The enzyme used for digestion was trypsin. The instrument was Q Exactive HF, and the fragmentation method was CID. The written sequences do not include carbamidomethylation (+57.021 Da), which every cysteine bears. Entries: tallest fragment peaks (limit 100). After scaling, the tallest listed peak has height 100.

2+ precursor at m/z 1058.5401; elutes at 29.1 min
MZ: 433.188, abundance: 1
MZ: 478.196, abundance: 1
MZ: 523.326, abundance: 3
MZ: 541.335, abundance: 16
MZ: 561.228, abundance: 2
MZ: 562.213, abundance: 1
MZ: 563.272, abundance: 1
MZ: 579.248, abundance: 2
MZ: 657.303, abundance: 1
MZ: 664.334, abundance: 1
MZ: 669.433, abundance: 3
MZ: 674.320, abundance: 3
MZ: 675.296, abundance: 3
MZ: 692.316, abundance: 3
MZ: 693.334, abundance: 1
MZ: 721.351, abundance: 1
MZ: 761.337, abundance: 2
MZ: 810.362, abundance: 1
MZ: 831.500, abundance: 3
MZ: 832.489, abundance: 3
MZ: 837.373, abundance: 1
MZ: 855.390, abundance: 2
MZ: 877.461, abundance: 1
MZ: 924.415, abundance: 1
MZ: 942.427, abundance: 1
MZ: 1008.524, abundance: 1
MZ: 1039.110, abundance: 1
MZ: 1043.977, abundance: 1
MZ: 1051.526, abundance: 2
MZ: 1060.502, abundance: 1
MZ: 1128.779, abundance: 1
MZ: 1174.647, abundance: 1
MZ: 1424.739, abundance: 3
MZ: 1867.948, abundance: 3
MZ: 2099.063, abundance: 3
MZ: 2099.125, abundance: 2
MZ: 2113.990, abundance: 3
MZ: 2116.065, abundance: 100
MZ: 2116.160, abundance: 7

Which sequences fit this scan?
{"TFNSELYSLNDYKPPISK": "99%"}

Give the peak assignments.
2116.065,precursor
541.335,y5
1424.739,y12
1867.948,y16
832.489,y7
692.316,b6
675.296,b6-NH3
674.320,b6-H2O
523.326,y5-H2O
669.433,y6
579.248,b5
855.390,b7
561.228,b5-H2O
1174.647,y10
877.461,y15^2
924.415,b8-H2O
837.373,b7-H2O
942.427,b8
478.196,int. FNSE
664.334,a6
562.213,b5-NH3

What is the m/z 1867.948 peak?
The identity of the m/z 1867.948 peak is y16: the last 16 residues (NSELYSLNDYKPPISK), charge 1+.

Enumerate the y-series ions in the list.
y5, y6, y7, y10, y12, y15 and y16.

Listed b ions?
b5, b6, b7 and b8.

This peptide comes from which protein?
SR-related and CTD-associated factor 8 (Scaf8, Q6DID3), residues 6 to 23.